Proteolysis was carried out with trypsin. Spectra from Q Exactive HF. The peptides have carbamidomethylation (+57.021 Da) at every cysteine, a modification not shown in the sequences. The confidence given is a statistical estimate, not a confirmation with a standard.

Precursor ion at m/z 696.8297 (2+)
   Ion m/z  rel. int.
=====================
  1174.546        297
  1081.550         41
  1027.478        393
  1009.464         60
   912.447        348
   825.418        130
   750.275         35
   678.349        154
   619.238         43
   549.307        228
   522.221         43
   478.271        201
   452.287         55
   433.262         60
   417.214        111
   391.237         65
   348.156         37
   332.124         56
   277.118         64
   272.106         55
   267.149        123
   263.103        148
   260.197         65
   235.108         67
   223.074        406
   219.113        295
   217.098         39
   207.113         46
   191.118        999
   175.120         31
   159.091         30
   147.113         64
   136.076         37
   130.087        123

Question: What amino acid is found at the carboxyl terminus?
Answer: Lysine [K].

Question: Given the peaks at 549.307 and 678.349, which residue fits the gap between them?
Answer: It works out to 129.042, which fits glutamate (E) (residue mass 129.043).

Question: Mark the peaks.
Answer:
* 147.113 = y1 +K
* 260.197 = y2 +I
* 391.237 = y3 +M
* 478.271 = y4 +S
* 549.307 = y5 +A
* 678.349 = y6 +E
* 825.418 = y7 +F
* 912.447 = y8 +S
* 1027.478 = y9 +D
* 1174.546 = y10 +F
* 219.113 = b2 +AF
* 130.087 = y1-17
* 1009.464 = y9-18
* 191.118 = a2
* 207.113 = internal-SF-28
* 217.098 = internal-SF-18
* 235.108 = internal-SF
* 263.103 = internal-FD
* 277.118 = internal-FE
* 348.156 = internal-FEA

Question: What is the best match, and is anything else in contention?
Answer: AFFDSFEASMIK
Confidence: very strong
Runners-up: none in contention

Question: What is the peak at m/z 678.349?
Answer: m/z 678.349 represents y6, namely the last 6 residues (EASMIK), charge 1+.

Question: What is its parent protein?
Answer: Peroxidase (KK1_040278, A0A151R770), residues 225 to 236.

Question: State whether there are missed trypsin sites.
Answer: None.